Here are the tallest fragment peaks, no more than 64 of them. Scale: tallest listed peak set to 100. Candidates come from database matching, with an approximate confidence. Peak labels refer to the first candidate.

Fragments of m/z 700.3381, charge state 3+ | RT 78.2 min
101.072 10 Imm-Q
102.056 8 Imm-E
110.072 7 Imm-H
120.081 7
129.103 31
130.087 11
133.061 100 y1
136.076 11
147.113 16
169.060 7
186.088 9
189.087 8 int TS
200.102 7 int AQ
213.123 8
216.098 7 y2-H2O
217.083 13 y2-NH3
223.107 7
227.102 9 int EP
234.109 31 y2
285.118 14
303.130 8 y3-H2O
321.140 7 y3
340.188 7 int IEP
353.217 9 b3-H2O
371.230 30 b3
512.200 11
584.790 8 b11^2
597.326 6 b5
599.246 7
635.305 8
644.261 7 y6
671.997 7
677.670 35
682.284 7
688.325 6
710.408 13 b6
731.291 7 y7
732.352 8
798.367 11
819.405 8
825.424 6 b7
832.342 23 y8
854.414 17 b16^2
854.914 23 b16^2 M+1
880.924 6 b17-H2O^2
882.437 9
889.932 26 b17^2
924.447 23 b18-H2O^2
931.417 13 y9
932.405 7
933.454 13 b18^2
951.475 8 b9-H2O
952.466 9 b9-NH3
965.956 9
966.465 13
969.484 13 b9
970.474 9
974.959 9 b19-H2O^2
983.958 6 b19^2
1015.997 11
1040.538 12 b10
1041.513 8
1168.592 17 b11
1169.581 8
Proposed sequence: KIEPELDGSAQVTSHDASTN
Match confidence: high
Modifications: none | Molecular formula: C86H139N25O36 | Precursor mass error: +5.2 ppm | Source protein: Glucose-6-phosphate isomerase (GPI, P06744) | Location: 524-543 | Species: Homo sapiens | Order taken from the database: K1-E3, P4-E5, G8-S9, H15-D16

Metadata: Sample origin: Homo sapiens. Recorded for this sample: material: colorectal tissue, microdissected cells (FFPE); clinical group: cancer. Fragmentation was carried out by HCD.